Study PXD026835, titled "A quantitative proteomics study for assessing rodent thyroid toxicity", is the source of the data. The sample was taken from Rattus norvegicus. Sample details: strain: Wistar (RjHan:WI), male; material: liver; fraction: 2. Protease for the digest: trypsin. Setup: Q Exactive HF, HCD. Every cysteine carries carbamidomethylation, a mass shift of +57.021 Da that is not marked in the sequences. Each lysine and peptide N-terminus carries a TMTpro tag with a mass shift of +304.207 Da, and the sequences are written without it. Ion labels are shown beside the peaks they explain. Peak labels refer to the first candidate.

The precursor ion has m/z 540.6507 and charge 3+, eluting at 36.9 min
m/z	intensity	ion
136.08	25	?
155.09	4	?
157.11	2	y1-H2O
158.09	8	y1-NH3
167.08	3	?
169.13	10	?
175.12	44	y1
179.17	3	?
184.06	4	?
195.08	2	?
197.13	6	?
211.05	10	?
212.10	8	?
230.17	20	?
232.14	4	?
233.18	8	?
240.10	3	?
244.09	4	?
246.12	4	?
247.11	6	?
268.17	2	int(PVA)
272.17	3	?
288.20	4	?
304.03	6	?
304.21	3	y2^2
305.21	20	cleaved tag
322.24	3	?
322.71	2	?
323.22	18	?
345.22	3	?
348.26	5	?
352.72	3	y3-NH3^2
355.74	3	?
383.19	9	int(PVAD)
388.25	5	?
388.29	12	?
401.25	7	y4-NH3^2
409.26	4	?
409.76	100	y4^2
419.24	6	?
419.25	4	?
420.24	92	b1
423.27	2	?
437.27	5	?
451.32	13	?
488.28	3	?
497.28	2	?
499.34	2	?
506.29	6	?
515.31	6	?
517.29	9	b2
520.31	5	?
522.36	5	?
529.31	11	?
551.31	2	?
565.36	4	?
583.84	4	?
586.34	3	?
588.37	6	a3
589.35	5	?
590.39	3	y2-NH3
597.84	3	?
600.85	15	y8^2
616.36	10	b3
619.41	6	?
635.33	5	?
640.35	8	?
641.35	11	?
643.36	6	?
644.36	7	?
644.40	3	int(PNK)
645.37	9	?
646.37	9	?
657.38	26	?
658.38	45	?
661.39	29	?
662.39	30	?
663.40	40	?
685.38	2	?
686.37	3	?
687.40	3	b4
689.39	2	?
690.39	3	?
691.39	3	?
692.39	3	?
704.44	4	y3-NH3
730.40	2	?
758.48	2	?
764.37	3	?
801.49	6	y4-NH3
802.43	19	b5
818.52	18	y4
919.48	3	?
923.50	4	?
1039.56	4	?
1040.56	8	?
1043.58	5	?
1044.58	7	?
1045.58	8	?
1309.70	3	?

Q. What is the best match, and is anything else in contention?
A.
1. DPVADPNKR [99%]